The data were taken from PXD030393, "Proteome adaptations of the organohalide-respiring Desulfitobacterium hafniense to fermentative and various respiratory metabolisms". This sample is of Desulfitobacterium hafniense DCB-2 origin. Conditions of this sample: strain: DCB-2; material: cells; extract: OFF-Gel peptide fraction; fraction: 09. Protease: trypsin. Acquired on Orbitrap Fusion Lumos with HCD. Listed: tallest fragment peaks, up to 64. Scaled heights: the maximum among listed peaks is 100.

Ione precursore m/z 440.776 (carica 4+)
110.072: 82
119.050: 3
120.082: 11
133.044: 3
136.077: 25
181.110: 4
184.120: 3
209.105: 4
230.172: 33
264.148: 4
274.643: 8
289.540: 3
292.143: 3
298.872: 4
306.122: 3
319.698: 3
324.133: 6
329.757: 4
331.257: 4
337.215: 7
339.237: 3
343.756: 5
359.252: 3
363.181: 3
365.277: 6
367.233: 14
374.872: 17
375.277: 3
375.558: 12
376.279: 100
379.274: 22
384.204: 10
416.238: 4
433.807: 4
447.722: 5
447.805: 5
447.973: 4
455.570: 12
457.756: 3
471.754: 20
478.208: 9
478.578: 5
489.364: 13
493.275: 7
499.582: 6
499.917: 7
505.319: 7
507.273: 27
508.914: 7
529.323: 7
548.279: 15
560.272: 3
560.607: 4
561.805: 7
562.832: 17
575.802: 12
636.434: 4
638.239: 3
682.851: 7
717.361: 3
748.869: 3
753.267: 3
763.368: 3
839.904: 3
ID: (tmt)-K(tmt)VAHDDFIK(tmt)
Match confidence: secure, 99%
Not ruled out: none in contention
Theoretical neutral mass: 1759.0601 Da; Intensity explained: 55%; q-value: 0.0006; Source protein: Hemerythrin-like metal-binding protein (Dhaf_0183, B8FZG8); Position in protein: 79-87
Annotation:
mz,ion
110.072,H immonium
120.082,F immonium
181.110,int AH-28
209.105,int AH
230.172,whole tag
298.872,b4^3
324.133,int AHD
337.215,b5^3
343.756,b2^2
359.252,y1-17
367.233,y4-18^2
375.558,b6^3
376.279,y1
379.274,b3^2
447.805,b4^2
489.364,y2
493.275,y6-18^2
505.319,b5^2
562.832,b6^2
636.434,y3